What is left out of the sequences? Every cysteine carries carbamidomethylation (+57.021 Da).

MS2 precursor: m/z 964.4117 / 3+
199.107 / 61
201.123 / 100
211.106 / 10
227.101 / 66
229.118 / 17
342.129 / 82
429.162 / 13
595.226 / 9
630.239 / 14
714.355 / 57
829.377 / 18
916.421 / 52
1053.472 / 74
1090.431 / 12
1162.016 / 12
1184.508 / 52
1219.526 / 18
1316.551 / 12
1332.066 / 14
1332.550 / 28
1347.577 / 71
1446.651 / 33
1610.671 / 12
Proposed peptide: EVPEDSNSFESSHVYMHSDYNVYR, probable
PTMs: none; Explained intensity: 88%; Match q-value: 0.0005; Measured neutral mass: 2890.213 Da
Matched peaks:
199.107 / 61 <int. PE-CO>
201.123 / 100 <a2>
211.106 / 10 <b2-H2O>
227.101 / 66 <int. PE>
229.118 / 17 <b2>
342.129 / 82 <int. PED>
429.162 / 13 <int. PEDS>
595.226 / 9 <n/a>
630.239 / 14 <int. PEDSNS>
714.355 / 57 <y5>
829.377 / 18 <y6>
916.421 / 52 <y7>
1053.472 / 74 <y8>
1090.431 / 12 <n/a>
1162.016 / 12 <n/a>
1184.508 / 52 <y9>
1219.526 / 18 <n/a>
1316.551 / 12 <n/a>
1332.066 / 14 <y22^2+>
1332.550 / 28 <n/a>
1347.577 / 71 <y10>
1446.651 / 33 <y11>
1610.671 / 12 <n/a>

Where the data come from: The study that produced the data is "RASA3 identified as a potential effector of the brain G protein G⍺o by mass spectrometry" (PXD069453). Origin (species): Mus musculus. Sample details: material: whole brain lysate immunoprecipitate; treatment: control IgG IP; extract: gel plug in-gel tryptic digest. Digestion protease: trypsin. Instrument for these spectra: Q Exactive Plus.